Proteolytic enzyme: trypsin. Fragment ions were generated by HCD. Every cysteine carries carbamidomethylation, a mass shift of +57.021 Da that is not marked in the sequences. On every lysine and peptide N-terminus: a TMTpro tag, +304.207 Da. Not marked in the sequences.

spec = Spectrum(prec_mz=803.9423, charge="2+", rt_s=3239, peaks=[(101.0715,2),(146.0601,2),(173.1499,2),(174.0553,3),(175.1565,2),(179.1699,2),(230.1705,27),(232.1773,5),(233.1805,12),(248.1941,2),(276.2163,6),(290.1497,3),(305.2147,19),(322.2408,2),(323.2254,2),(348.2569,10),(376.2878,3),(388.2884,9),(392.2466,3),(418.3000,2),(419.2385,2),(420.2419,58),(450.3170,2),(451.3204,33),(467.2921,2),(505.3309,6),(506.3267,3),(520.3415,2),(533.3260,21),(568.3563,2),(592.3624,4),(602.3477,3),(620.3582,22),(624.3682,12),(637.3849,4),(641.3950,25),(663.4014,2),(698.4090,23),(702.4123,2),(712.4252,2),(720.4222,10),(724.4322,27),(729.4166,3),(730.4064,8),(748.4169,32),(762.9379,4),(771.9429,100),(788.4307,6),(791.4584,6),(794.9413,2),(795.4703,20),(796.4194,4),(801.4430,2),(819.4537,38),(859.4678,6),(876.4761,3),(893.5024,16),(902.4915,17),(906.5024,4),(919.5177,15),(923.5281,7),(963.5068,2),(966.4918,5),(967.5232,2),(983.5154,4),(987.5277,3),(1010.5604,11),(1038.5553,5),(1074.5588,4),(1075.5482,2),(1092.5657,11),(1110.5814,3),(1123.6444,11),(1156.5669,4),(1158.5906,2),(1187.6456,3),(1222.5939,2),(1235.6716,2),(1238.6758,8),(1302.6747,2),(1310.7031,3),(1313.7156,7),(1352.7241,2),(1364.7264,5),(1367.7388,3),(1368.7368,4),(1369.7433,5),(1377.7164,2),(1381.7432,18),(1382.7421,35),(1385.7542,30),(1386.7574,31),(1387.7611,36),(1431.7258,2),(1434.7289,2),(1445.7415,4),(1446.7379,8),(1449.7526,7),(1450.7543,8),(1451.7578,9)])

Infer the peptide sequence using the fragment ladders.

Precursor m/z = 803.9423, charge = 2+, neutral mass = 1605.870 Da.

y ions, from the C-terminus, starting at water plus a proton (19.018):
y1 451.3204: +432.3026 = K(+304.21)
y2 641.3950: +190.0746 = W(+3.99)
y3 788.4307: +147.0357 = M(+15.99)
y4 859.4678: +71.0371 = A
y5 987.5277: +128.0599 = Q
y6 1074.5588: +87.0311 = S
y7 1187.6456: +113.0868 = L/I
Final y -> MH+: 419.23 = D with the terminal +304.21

b series (read from the N-terminus; start 1.007, a proton):
b1 420.2419: +419.2346 = D with the terminal +304.21
b2 533.3260: +113.0841 = L/I
b3 620.3582: +87.0322 = S
b4 748.4169: +128.0587 = Q
b5 819.4537: +71.0368 = A
b6 966.4918: +147.0381 = M(+15.99)
b7 1156.5669: +190.0751 = W(+3.99)
From the end of the b ladder to the whole peptide (MH+, less water): 432.30 = K(+304.21)

The peptide comes out as DLSQAM[+15.9949]W[+3.9949]K, calculated mass 1605.868 Da. The mass differences alone cannot distinguish L from I.

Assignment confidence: 90%
Annotated peaks:
mz,ion
101.0715,immonium Q
305.2147,cleaved tag
392.2466,a1
420.2419,b1
451.3204,y1
505.3309,a2
533.3260,b2
592.3624,a3
602.3477,b3-H2O
620.3582,b3
624.3682,y2-NH3
641.3950,y2
720.4222,a4
724.4322,y3-CH4SO
730.4064,b4-H2O
748.4169,b4
771.9429,prec-CH4SO++
788.4307,y3
791.4584,a5
794.9413,prec-H2O++
795.4703,y4-CH4SO
801.4430,b5-H2O
819.4537,b5
859.4678,y4
902.4915,b6-CH4SO
923.5281,y5-CH4SO
966.4918,b6
987.5277,y5
1010.5604,y6-CH4SO
1074.5588,y6
1092.5657,b7-CH4SO
1123.6444,y7-CH4SO
1156.5669,b7
1187.6456,y7